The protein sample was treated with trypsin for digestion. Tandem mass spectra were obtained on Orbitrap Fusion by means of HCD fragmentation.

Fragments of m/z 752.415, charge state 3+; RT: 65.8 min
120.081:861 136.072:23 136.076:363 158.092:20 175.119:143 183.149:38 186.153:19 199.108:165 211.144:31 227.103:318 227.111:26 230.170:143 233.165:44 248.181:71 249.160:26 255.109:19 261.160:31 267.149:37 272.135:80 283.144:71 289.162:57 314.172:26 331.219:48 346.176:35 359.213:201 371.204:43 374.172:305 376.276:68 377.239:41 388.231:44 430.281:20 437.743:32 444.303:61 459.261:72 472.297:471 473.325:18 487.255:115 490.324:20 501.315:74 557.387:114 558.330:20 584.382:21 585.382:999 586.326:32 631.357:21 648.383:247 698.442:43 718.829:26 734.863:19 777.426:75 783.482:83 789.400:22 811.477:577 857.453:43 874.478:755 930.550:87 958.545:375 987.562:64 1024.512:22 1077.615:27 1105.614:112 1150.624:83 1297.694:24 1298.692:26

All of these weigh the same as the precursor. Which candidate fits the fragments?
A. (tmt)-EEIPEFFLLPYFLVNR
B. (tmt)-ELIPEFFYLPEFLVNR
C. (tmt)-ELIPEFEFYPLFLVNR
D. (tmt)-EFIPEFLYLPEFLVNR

B fits best. Looking at matched b and y ions, we get 6 for A, 17 for B, 11 for C and 12 for D.

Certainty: confident, 99%
Ions assigned: y1 175.12 | y2 289.16 | y3 388.23 | y4 501.32 | y5 648.38 | y6 777.43 | y7 874.48 | y7++ 437.74 | y8 987.56 | y9 1150.62 | y10 1297.69 | b1 359.21 | b2 472.30 | b3 585.38 | b5 811.48 | b6 958.55 | b7 1105.61 | y1-NH3 158.09 | y2-NH3 272.14 | y3-NH3 371.20 | y5-NH3 631.36 | y7-NH3 857.45 | a1 331.22 | a2 444.30 | a3 557.39 | a5 783.48 | a6 930.55 | a7 1077.62 | internal-IP-CO 183.15 | internal-PE-CO 199.11 | internal-IP 211.14 | internal-PE 227.10 | internal-FL-CO 233.17 | internal-FL 261.16 | internal-PEF 374.17 | internal-IPEF 487.26 | internal-PEFLV 586.33 | imm. F 120.08 | imm. Y 136.08 | whole tag 230.17 | y10 isotope 1298.69